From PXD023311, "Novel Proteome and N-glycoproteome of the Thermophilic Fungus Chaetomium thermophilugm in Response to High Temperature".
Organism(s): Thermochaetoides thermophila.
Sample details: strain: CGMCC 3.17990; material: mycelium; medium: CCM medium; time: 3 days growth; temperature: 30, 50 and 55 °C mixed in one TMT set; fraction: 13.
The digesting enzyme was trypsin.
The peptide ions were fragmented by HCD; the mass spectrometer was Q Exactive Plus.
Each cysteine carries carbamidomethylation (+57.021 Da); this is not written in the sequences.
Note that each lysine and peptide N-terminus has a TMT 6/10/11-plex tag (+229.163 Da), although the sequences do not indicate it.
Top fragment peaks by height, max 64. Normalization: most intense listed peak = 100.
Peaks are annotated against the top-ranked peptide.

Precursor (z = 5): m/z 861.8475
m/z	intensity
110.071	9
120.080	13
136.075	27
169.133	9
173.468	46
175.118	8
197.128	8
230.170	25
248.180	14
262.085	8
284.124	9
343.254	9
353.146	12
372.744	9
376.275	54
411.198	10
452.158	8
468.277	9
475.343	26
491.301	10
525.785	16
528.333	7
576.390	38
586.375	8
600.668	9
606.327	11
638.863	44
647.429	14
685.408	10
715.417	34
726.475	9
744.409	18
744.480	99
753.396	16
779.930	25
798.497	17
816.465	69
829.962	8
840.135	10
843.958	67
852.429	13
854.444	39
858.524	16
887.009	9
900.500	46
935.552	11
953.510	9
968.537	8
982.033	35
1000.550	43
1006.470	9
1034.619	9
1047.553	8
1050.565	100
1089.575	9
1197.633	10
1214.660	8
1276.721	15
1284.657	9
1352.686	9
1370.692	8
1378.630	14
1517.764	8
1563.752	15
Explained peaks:
376.275	y1 +K
475.343	y2 +V
576.390	y3 +T
647.429	y4 +A
744.480	y5 +P
372.744	y5++
858.524	y6 +N
1214.660	y11
685.408	b5
798.497	b6 +L
935.552	b7 +H
468.277	b7++
1034.619	b8 +V
1276.721	b11 +GGQ
638.863	b11++
744.409	b14++ +PGG
779.930	b15++ +A
843.958	b16++ +Q
900.500	b17++ +L
982.033	b18++ +Y
1047.553	b19++ +M
726.475	y5-H2O
1197.633	y11-NH3
262.085	internal TC
411.198	internal PGGAQ
452.158	internal CYQ
110.071	immonium H
136.075	immonium Y
230.170	cleaved tag
Proposed peptide: AEAIALHVGGQPGGAQLYMTCYQLTVEGGGNANPATVK picked at isotope +3
Match confidence: fairly high, 90%
Modifications: only the fixed ones
Organism: Chaetomium thermophilum
Stretches of unproven order: A1-A5, G9-Q11, P12-G14, T20-E27, G28-A32